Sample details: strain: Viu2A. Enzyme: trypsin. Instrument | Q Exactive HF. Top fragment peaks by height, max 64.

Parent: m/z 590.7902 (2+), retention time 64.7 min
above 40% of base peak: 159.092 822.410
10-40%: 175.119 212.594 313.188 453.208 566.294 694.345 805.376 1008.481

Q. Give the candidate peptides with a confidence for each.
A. ATWQQLYDR
Confidence: 0.99

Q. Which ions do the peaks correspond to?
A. imm(W) (159.092) | y1 (175.119) | y3 (453.208) | y4 (566.294) | y5 (694.345) | y6-NH3 (805.376) | y6 (822.410) | y7 (1008.481)

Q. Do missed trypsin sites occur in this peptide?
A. No missed cleavages.

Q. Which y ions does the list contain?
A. y1, y3, y4, y5, y6 and y7.